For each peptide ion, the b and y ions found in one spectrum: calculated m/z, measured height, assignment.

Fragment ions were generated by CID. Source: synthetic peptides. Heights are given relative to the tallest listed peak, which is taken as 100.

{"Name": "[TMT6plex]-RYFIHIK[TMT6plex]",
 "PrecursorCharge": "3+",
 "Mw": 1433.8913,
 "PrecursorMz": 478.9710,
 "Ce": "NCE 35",
 "productMz": [188.642, 193.639, 245.184, 275.171, 313.713, 348.705, 370.255, 376.276, 386.271, 405.247, 443.789, 473.777, 489.360, 525.321, 530.319, 549.335, 626.419, 696.403, 739.503, 809.487, 886.571, 946.546, 1059.630],
 "RelativeIntensity": [1, 3, 1, 5, 40, 17, 4, 100, 6, 16, 3, 21, 93, 3, 25, 2, 33, 6, 3, 21, 2, 6, 2],
 "annotation": ["y1^2", "b1^2", "y2^2", "b2^2", "y3^2", "b3^2", "y4^2", "y1", "b1", "b4^2", "y5^2", "b5^2", "y2", "y6^2", "b6^2", "b2", "y3", "b3", "y4", "b4", "y5", "b5", "b6"]}

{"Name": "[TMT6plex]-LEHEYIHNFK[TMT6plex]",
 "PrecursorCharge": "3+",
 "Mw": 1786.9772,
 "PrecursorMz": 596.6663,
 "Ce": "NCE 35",
 "productMz": [305.182, 343.254, 369.703, 376.276, 387.727, 444.269, 451.234, 472.297, 507.777, 523.344, 525.800, 576.306, 609.356, 633.327, 637.387, 658.851, 706.862, 723.372, 738.398, 774.446, 887.530, 901.462, 1014.546, 1050.593],
 "RelativeIntensity": [7, 2, 38, 27, 46, 13, 66, 13, 23, 59, 14, 66, 11, 47, 100, 13, 17, 4, 27, 38, 3, 27, 52, 1],
 "annotation": ["b3^2", "b1", "b4^2", "y1", "y4^2", "y5^2", "b5^2", "b2", "b6^2", "y2", "y6^2", "b7^2", "b3", "b8^2", "y3", "y8^2", "b9^2", "y9^2", "b4", "y4", "y5", "b5", "b6", "y6"]}

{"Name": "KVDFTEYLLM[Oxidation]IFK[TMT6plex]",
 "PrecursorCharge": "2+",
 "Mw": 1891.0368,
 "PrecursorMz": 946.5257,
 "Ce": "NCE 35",
 "productMz": [343.198, 376.276, 442.213, 490.266, 505.320, 523.344, 555.297, 586.851, 591.314, 628.815, 685.357, 701.896, 720.356, 758.891, 775.431, 783.464, 832.944, 882.478, 883.420, 896.548, 996.504, 1009.632, 1172.695, 1256.623, 1301.738, 1369.707, 1402.785, 1516.776, 1549.854, 1664.881],
 "RelativeIntensity": [12, 38, 2, 8, 4, 2, 2, 3, 46, 6, 18, 35, 14, 13, 4, 3, 5, 100, 78, 11, 1, 2, 7, 1, 21, 2, 5, 11, 26, 11],
 "annotation": ["b3", "y1", "b7^2", "b4", "y6^2", "y2", "b9^2", "y7^2", "b5", "b10^2", "b11^2", "y9^2", "b6", "b12^2", "y10^2", "y4", "y11^2", "y12^2", "b7", "y5", "b8", "y6", "y7", "b10", "y8", "b11", "y9", "b12", "y10", "y11"]}

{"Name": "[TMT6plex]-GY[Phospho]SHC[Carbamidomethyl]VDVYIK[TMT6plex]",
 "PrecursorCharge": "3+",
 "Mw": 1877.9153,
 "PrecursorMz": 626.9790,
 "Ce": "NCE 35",
 "productMz": [376.276, 377.660, 433.763, 457.675, 489.360, 507.209, 530.221, 563.312, 564.723, 614.257, 617.253, 652.423, 675.358, 695.789, 751.492, 752.331, 754.312, 796.873, 866.518, 914.343, 965.587, 1125.618],
 "RelativeIntensity": [44, 19, 2, 17, 38, 31, 2, 4, 100, 50, 17, 43, 1, 33, 22, 20, 9, 7, 24, 1, 8, 1],
 "annotation": ["y1", "b4^2", "y5^2", "b5^2", "y2", "b6^2", "b2", "y7^2", "b7^2", "b8^2", "b3", "y3", "y9^2", "b9^2", "y4", "b10^2", "b4", "y10^2", "y5", "b5", "y6", "y7"]}

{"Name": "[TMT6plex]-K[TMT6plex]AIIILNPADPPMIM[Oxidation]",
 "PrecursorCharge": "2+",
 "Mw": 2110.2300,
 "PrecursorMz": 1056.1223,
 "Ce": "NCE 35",
 "productMz": [507.231, 587.428, 604.283, 612.926, 658.465, 696.971, 719.310, 754.484, 771.549, 803.011, 884.633, 887.400, 917.057, 973.599, 997.717, 1001.443, 1110.802, 1224.844, 1392.934, 1507.961],
 "RelativeIntensity": [4, 2, 68, 7, 1, 2, 4, 27, 4, 3, 6, 12, 5, 15, 7, 3, 12, 30, 10, 100],
 "annotation": ["y4", "b1", "y5", "b7^2", "b2", "b9^2", "y6", "b10^2", "b3", "b11^2", "b4", "y8", "b13^2", "b14^2", "b5", "y9", "b6", "b7", "b9", "b10"]}

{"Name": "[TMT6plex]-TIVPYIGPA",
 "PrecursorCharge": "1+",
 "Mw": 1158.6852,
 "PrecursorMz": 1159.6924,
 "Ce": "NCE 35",
 "productMz": [331.218, 444.302, 543.370, 617.329, 640.423, 716.398, 803.486, 916.570, 973.592, 1070.645],
 "RelativeIntensity": [2, 17, 66, 20, 2, 4, 39, 100, 47, 2],
 "annotation": ["b1", "b2", "b3", "y6", "b4", "y7", "b5", "b6", "b7", "b8"]}

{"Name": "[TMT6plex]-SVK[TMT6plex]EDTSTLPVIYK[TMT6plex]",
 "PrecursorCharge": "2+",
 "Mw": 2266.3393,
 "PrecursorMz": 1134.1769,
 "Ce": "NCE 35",
 "productMz": [376.276, 416.271, 539.339, 652.423, 653.866, 710.408, 751.492, 758.935, 773.529, 808.469, 848.544, 865.011, 902.571, 926.545, 946.543, 961.628, 976.079, 1017.598, 1062.676, 1118.646, 1149.708, 1205.678, 1250.756, 1306.725, 1365.783, 1419.810, 1494.825, 1516.862, 1615.931, 1729.015, 1852.083, 1892.078, 1951.152],
 "RelativeIntensity": [17, 4, 37, 37, 9, 22, 2, 1, 20, 21, 100, 11, 13, 13, 3, 16, 13, 93, 10, 3, 9, 9, 67, 19, 17, 65, 13, 4, 41, 37, 5, 21, 1],
 "annotation": ["y1", "b2", "y2", "y3", "b8^2", "b9^2", "y4", "b10^2", "b3", "b11^2", "y5", "b12^2", "b4", "y12^2", "b13^2", "y6", "y13^2", "b5", "y7", "b6", "y8", "b7", "y9", "b8", "y10", "b9", "y11", "b10", "b11", "b12", "y12", "b13", "y13"]}

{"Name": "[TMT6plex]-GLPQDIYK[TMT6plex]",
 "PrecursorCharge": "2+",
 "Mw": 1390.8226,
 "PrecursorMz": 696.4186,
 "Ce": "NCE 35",
 "productMz": [287.192, 376.276, 400.276, 496.784, 497.328, 539.339, 553.326, 625.387, 652.423, 740.414, 767.450, 853.498, 895.509, 992.561, 1016.561, 1105.646],
 "RelativeIntensity": [31, 19, 52, 2, 2, 27, 1, 6, 82, 79, 13, 13, 4, 100, 9, 4],
 "annotation": ["b1", "y1", "b2", "y6^2", "b3", "y2", "y7^2", "b4", "y3", "b5", "y4", "b6", "y5", "y6", "b7", "y7"]}

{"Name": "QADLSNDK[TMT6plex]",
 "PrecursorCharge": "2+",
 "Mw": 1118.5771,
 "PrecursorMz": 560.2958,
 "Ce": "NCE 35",
 "productMz": [200.103, 315.130, 346.692, 376.276, 403.234, 428.214, 460.748, 491.303, 496.267, 515.246, 605.346, 629.289, 692.378, 744.316, 805.462, 920.489],
 "RelativeIntensity": [3, 13, 2, 71, 11, 27, 24, 44, 3, 26, 76, 3, 100, 8, 10, 24],
 "annotation": ["b2", "b3", "y4^2", "y1", "y5^2", "b4", "y6^2", "y2", "y7^2", "b5", "y3", "b6", "y4", "b7", "y5", "y6"]}

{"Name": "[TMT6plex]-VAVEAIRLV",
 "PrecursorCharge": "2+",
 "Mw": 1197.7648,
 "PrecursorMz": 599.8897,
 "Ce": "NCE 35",
 "productMz": [231.170, 329.239, 350.721, 387.271, 400.276, 435.774, 484.808, 499.344, 500.355, 541.350, 571.393, 628.387, 699.424, 700.435, 799.504, 812.508, 870.541, 968.609],
 "RelativeIntensity": [6, 27, 1, 6, 24, 21, 100, 24, 15, 72, 67, 50, 37, 25, 21, 19, 67, 7],
 "annotation": ["y2", "b1", "y6^2", "y3", "b2", "y8^2", "b7^2", "b3", "y4", "b8^2", "y5", "b4", "b5", "y6", "y7", "b6", "y8", "b7"]}